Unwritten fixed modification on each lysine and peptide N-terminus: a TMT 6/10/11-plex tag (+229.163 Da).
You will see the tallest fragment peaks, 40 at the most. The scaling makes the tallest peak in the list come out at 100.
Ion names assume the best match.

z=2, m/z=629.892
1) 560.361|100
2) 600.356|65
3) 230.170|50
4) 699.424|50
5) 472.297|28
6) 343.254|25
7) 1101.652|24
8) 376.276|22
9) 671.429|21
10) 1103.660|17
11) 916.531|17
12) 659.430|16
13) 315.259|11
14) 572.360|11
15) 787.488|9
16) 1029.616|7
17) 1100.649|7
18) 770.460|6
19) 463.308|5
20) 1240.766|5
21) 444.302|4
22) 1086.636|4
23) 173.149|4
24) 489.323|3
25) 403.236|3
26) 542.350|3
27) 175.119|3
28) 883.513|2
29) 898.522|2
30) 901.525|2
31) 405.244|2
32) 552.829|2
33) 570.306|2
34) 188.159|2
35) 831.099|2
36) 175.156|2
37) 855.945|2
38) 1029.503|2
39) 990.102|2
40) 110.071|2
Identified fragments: 230.17 tag ion, 315.26 a1, 343.25 b1, 376.28 y1, 444.30 a2, 463.31 y2, 472.30 b2, 542.35 y3-18, 560.36 y3, 572.36 a3, 600.36 b3, 659.43 y4, 671.43 a4, 699.42 b4, 770.46 y5-17, 787.49 y5, 883.51 b6, 898.52 y6-18, 916.53 y6
Ranking:
1. LEQVPSK, probability 99%
Mods: only the fixed ones; Elemental formula: C51[13C]8H101N11[15N]2O16; Calculated mass: 1257.7698 Da; Explained intensity: 82%; Backbone bonds with an ion: 6 of 6; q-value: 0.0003; Observed mass: 1257.769 Da; Residues whose order the peaks leave open: none

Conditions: Sample source (organism): Canis lupus familiaris. The digesting enzyme was trypsin. Which instrument? Orbitrap Fusion Lumos.